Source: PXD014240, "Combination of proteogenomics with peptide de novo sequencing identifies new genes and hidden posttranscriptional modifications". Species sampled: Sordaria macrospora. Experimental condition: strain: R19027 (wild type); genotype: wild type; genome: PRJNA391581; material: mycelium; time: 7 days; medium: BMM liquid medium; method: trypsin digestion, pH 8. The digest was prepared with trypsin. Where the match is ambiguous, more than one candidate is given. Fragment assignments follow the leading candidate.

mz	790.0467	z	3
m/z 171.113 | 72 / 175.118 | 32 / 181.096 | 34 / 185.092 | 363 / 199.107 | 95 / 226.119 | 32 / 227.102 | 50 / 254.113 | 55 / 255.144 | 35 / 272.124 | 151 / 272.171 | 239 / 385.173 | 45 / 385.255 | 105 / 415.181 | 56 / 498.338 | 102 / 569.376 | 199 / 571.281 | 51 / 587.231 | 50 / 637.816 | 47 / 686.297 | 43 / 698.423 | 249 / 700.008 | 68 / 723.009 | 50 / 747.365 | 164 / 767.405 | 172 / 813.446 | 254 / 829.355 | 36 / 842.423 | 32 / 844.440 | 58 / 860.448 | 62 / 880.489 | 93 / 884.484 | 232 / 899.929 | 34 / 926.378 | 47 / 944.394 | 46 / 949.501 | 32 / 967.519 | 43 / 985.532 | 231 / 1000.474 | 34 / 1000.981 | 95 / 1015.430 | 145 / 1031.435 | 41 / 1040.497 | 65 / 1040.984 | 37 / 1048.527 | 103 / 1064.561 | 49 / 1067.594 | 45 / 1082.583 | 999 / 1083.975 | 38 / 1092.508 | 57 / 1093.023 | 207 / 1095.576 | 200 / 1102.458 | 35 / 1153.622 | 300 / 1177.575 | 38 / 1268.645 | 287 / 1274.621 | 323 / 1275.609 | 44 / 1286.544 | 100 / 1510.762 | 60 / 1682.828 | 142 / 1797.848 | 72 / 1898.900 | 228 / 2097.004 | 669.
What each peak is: y10 at 1082.583 | b2 at 185.092 | y11 at 1153.622 | y12 at 1268.645 | y7 at 813.446 | y6 at 698.423 | y2 at 272.171 | y8 at 884.484 | y9 at 985.532 | y18 at 1898.900 | y5 at 569.376 | b3 at 272.124 | y16 at 1682.828 | y3 at 385.255 | y4 at 498.338 | b13 at 1286.544 | internal PT at 199.107 | y17 at 1797.848 | internal PT-28 at 171.113 | y20-17^2+ at 1040.497 | internal PTTD at 415.181 | b3-18 at 254.113 | internal PTTDGD at 587.231 | y10-18 at 1064.561 | internal DAPT at 385.173 | b7 at 686.297 | y9-18 at 967.519 | y2-17 at 255.144 | y19^2+ at 1000.474 | internal PT-18 at 181.096 | y1 at 175.118
Peptide: SPSPTTDGDNKDAPTADEALIPR (very strong, 99%)
Mods: none
Formula: C98H158N28O40
Share of listed intensity explained: 61%
Backbone bonds with an ion: 18 of 22
Source protein: Nudix hydrolase domain-containing protein (SMACR_02994, A0A8S8ZYE7)
Position in protein: 228-250
Taxon: Sordaria macrospora
Precursor neutral mass: 2367.118 Da
Residues whose order the peaks leave open: S1-P2, G8-K11